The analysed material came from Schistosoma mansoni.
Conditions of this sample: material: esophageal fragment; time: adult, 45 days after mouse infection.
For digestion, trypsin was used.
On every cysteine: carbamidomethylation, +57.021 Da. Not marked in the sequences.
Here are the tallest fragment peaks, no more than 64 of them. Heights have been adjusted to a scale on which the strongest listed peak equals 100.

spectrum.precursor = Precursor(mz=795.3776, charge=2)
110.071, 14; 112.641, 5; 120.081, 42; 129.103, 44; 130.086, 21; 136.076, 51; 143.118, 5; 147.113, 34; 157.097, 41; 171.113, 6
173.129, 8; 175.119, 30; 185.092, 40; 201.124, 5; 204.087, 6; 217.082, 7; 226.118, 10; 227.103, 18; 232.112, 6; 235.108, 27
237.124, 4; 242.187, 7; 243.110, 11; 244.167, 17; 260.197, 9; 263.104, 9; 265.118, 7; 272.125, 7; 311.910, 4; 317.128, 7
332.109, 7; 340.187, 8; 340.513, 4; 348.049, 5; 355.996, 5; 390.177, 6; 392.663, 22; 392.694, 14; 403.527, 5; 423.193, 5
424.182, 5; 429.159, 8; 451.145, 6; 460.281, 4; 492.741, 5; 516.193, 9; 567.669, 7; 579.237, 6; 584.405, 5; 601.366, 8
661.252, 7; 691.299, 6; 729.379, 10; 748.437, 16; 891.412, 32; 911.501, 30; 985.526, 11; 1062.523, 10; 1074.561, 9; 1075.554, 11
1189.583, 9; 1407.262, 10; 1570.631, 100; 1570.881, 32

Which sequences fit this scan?
SPSEDYYFNQVLK
P(correct): 99%

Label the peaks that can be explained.
- 147.113: y(1)
- 260.197: y(2)
- 601.366: y(5)
- 748.437: y(6)
- 911.501: y(7)
- 1074.561: y(8)
- 1189.583: y(9)
- 185.092: b(2)
- 272.125: b(3)
- 516.193: b(5)
- 129.103: y(1)-H2O
- 130.086: y(1)-NH3
- 242.187: y(2)-H2O
- 661.252: b(6)-H2O
- 157.097: a(2)
- 332.109: internal SED
- 390.177: internal FNQ
- 429.159: internal PSED
- 120.081: Imm-F
- 136.076: Imm-Y

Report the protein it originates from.
Transporter (A0A3Q0KDS3), residues 202 to 214 (not unique: other genes encoding it, 2).

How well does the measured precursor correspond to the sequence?
Since the calculated m/z is 795.3777, the error works out to -0.2 ppm.